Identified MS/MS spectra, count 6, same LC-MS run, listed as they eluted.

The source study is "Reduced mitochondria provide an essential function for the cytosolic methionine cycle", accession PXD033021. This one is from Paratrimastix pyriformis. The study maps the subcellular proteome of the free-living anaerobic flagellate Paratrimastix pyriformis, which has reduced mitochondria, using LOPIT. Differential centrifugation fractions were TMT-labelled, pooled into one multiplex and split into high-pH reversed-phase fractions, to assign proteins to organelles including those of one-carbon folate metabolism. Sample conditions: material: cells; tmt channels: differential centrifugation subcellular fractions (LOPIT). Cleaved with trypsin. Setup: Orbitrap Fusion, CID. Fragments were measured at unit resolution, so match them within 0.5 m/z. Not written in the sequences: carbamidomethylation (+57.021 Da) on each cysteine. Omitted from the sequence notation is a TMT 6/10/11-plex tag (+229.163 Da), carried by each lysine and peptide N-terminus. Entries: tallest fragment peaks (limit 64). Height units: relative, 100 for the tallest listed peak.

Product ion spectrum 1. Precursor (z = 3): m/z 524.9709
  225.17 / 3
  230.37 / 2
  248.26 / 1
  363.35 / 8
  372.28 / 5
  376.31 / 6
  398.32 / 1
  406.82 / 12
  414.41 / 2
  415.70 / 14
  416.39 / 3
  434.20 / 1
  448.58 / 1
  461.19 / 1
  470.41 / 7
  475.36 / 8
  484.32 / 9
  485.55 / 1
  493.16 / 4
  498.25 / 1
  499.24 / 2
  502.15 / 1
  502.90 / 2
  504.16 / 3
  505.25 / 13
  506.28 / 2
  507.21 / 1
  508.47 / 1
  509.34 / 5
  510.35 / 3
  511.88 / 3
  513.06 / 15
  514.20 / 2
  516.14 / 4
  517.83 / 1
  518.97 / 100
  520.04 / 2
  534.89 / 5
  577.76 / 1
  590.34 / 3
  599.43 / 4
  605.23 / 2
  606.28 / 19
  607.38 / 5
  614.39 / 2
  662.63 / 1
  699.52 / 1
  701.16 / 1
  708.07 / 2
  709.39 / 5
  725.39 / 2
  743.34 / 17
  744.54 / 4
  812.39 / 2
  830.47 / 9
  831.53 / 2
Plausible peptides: {"AIVTESHTEK": "almost certain"}
Annotated peaks: 376.31 y1+; 505.25 y2+; 606.28 y3+; 484.32 b7++; 534.89 b8++; 599.43 b9++; 590.34 b9-H2O++; 406.82 b6-H2O++ or y5-H2O++; 415.70 y5++ or b6++; 743.34 y4+ or b5+; 830.47 y5+ or b6+; 518.97 prec-H2O+++; 506.28 y2+ isotope; 607.38 y3+ isotope

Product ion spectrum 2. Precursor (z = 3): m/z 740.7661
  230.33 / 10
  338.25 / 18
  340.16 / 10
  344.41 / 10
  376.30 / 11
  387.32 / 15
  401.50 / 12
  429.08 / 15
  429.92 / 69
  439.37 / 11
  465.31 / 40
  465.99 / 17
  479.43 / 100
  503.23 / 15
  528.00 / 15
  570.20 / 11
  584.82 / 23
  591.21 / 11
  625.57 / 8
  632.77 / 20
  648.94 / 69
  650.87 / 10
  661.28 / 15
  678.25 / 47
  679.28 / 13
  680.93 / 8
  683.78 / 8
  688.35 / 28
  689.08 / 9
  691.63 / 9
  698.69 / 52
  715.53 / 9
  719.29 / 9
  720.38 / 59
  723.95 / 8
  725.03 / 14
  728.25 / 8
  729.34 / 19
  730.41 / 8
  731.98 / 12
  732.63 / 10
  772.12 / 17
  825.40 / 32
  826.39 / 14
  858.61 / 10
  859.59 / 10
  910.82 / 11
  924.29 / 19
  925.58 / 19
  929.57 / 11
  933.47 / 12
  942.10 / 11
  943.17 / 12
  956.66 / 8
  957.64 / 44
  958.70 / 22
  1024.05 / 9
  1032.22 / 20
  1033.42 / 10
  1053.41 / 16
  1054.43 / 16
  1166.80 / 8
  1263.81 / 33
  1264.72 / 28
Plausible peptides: {"KTIGVPLEVFPNEYR": "almost certain"}
Annotated peaks: 338.25 y2+; 678.25 y5+; 825.40 y6+; 924.29 y7+; 1053.41 y8+; 1263.81 y10+; 632.77 y10++; 688.35 b2+; 401.50 b3++; 858.61 b4+; 429.92 b4++; 957.64 b5+; 479.43 b5++; 528.00 b6++; 584.82 b7++; 648.94 b8++; 698.69 b9++; 772.12 b10++; 942.10 b13++; 1024.05 b14++; 661.28 y5-NH3+; 679.28 y5+ isotope; 826.39 y6+ isotope; 958.70 b5+ isotope; 1264.72 y10+ isotope

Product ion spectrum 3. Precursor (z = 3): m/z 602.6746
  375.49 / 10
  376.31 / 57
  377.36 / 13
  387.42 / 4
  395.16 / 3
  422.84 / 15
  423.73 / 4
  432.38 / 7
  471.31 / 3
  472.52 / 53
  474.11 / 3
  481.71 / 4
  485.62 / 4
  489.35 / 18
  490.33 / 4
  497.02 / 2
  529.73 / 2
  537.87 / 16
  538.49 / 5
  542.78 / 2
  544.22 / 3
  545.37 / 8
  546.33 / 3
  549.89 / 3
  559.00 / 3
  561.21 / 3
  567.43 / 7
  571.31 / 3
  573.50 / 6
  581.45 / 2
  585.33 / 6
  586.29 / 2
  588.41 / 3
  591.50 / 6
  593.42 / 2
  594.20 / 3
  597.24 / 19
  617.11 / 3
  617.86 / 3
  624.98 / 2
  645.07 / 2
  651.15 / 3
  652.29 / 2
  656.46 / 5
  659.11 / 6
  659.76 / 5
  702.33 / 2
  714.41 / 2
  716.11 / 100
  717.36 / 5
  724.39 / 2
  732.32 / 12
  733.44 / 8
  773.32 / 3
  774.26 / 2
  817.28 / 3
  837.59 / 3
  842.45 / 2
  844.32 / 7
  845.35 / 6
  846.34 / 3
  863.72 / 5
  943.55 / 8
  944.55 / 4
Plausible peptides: {"APFPMAVMDQLK": "almost certain"}
Annotated peaks: 376.31 y1+; 489.35 y2+; 732.32 y4+; 545.37 b3+; 422.84 b6++; 943.55 b7+; 472.52 b7++; 537.87 b8++; 716.11 b11++; 377.36 y1+ isotope; 490.33 y2+ isotope; 546.33 b3+ isotope

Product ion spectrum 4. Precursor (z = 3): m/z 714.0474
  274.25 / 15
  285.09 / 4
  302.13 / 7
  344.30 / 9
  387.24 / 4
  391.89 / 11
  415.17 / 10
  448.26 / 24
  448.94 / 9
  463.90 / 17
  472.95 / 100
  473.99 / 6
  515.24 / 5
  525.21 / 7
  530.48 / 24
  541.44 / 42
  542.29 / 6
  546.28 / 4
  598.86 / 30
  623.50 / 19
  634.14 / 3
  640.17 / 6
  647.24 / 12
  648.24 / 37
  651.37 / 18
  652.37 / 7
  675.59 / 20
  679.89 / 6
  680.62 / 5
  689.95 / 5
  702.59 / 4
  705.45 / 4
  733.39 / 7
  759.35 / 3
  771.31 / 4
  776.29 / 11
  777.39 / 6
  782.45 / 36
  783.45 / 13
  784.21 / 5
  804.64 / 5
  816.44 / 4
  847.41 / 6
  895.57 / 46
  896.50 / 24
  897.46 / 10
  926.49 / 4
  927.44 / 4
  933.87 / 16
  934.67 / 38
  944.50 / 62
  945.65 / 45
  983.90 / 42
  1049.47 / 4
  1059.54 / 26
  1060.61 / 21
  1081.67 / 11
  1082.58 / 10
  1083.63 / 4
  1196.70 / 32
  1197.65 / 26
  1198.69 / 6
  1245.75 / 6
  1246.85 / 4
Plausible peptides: {"NPPIMLWDPATCQLVR": "almost certain"}
Annotated peaks: 274.25 y2+; 387.24 y3+; 515.24 y4+; 776.29 y6+; 847.41 y7+; 944.50 y8+; 472.95 y8++; 1059.54 y9+; 530.48 y9++; 1245.75 y10+; 623.50 y10++; 679.89 y11++; 344.30 b1+; 651.37 b4+; 782.45 b5+; 391.89 b5++; 895.57 b6+; 448.26 b6++; 1081.67 b7+; 541.44 b7++; 1196.70 b8+; 598.86 b8++; 647.24 b9++; 733.39 b11++; 933.87 b14++; 983.90 b15++; 759.35 y6-NH3+; 926.49 y8-H2O+; 463.90 y8-H2O++; 652.37 b4+ isotope; 777.39 y6+ isotope; 783.45 b5+ isotope; 896.50 b6+ isotope; 945.65 y8+ isotope; 1060.61 y9+ isotope; 1197.65 b8+ isotope; 1246.85 y10+ isotope

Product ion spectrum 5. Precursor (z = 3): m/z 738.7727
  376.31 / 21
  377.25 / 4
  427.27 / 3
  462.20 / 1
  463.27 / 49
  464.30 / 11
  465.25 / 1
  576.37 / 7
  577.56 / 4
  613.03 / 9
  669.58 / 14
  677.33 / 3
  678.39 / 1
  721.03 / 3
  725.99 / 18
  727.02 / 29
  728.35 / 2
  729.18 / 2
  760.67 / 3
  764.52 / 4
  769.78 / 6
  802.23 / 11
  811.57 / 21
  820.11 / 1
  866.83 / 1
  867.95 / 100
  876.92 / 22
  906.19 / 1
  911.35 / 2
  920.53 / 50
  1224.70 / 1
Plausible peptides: {"IIENLPDEALISTLSK": "highly likely"}
Annotated peaks: 376.31 y1+; 463.27 y2+; 576.37 y3+; 677.33 y4+; 764.52 y5+; 1224.70 b9+; 613.03 b9++; 669.58 b10++; 725.99 b11++; 769.78 b12++; 876.92 b14++; 760.67 b12-H2O++; 867.95 b14-H2O++; 377.25 y1+ isotope; 464.30 y2+ isotope; 678.39 y4+ isotope

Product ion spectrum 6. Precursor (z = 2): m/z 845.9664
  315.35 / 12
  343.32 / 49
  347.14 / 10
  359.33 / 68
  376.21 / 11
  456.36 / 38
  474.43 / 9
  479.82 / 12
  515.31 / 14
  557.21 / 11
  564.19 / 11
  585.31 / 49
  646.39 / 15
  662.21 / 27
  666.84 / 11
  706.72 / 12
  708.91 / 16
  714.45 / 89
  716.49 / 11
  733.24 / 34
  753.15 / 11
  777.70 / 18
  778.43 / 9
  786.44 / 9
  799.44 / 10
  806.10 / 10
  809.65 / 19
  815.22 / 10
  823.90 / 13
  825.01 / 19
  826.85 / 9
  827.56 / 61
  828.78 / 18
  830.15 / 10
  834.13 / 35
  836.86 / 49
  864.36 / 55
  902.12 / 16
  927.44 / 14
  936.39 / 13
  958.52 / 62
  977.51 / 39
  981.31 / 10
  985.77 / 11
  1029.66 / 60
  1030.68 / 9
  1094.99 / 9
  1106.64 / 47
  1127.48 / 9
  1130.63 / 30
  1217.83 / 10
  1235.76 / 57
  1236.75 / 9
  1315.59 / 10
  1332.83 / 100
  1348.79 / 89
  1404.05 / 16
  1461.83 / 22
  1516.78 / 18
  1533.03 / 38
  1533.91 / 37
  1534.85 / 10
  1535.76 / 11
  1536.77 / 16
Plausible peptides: {"LLEEIMATSDALR": "almost certain"}
Annotated peaks: 359.33 y3+; 474.43 y4+; 662.21 y6+; 733.24 y7+; 864.36 y8+; 977.51 y9+; 1106.64 y10+; 1235.76 y11+; 1348.79 y12+; 343.32 b1+; 456.36 b2+; 585.31 b3+; 714.45 b4+; 827.56 b5+; 958.52 b6+; 1029.66 b7+; 1130.63 b8+; 1217.83 b9+; 1332.83 b10+; 1516.78 b12+; 809.65 b5-H2O+; 315.35 a1+; 799.44 a5+; 836.86 prec-H2O++; 1030.68 b7+ isotope; 1236.75 y11+ isotope